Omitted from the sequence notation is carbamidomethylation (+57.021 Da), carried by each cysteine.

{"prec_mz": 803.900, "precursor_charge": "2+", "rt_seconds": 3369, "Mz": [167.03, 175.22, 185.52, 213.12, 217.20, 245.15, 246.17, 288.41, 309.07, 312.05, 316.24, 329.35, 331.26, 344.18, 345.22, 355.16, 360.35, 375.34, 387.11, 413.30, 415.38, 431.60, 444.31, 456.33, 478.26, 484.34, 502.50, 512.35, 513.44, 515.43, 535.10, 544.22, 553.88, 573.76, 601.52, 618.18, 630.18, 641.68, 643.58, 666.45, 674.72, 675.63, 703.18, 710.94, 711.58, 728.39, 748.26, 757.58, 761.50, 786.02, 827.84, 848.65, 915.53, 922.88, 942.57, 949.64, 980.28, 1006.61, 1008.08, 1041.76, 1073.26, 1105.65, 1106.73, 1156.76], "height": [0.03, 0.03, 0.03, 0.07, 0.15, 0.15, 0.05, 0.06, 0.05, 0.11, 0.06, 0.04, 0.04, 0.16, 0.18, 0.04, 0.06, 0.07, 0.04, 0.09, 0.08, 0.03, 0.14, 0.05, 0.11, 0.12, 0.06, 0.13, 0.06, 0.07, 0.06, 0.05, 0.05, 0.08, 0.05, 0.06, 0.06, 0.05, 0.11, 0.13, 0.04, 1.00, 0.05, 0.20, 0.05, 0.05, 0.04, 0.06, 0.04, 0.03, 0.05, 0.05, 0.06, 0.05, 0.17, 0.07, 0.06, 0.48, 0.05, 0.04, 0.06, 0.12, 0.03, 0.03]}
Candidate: ADAPFVGTGM[+15.9949]EAVVAR
Probability: 0.99
Modifications: oxidation on M10
Formula: C69H111N19O23S
Monoisotopic mass: 1605.7821 Da
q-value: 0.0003
Protein's organism: Methylorubrum extorquens
Order taken from the database: A1-D2, G9-E11, V14-A15
Fragment annotation: y13++ (675.63), y10 (1006.61), y14++ (710.94), y3 (345.22), y4 (444.31), y13-H2O++ (666.45), y11 (1105.65), b5-H2O (484.34), y9 (949.64), y5 (515.43), y8 (848.65), b6 (601.52), b4 (355.16), y11 isotope (1106.73), y1 (175.22)

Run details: Sample source (organism): Methylorubrum extorquens PA1. The sample: strain: PA1; material: bacterial cells. Proteins were cut into peptides with trypsin. Instrument = Orbitrap Fusion; fragmentation = HCD. Fragments were measured at unit resolution, so match them within 0.5 m/z.